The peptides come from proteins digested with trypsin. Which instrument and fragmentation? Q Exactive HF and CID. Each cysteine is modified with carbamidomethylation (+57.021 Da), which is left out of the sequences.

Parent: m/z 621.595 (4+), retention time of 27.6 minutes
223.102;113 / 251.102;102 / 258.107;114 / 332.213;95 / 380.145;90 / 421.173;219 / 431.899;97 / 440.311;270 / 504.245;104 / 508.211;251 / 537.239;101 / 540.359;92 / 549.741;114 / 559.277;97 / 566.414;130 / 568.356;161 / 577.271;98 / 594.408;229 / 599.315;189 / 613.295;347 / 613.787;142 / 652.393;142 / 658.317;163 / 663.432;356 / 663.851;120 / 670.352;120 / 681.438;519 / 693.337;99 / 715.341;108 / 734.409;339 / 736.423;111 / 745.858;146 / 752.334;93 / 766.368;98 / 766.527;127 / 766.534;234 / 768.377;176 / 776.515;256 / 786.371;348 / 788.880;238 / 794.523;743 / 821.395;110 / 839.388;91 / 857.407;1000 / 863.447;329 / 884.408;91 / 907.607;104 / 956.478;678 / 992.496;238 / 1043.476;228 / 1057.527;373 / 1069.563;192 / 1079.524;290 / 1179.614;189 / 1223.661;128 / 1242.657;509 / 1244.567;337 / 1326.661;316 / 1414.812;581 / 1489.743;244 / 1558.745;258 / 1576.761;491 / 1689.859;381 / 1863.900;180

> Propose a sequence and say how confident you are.
RKPVLSLLSYEQLVAQEHGTSK
Match confidence: 99%

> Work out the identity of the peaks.
658.32 y6 | 786.37 y7 | 857.41 y8 | 956.48 y9 | 1069.56 y10 | 599.32 y11^2+ | 1326.66 y12 | 1489.74 y13 | 1576.76 y14 | 788.88 y14^2+ | 1689.86 y15 | 594.41 b5 | 681.44 b6 | 794.52 b7 | 907.61 b8 | 332.21 b9^3+ | 1414.81 b12 | 1179.61 y11-H2O | 1558.75 y14-H2O | 663.43 b6-H2O | 776.52 b7-H2O | 566.41 a5 | 766.53 a7 | 251.10 int(SY) | 258.11 int(EQ) | 380.15 int(SYE) | 421.17 int(YEQ)

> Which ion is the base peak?
The ion observed at m/z 857.407 is y8. It represents the last 8 residues (AQEHGTSK), charge 1+.

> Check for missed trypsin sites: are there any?
1 left uncut: after R1.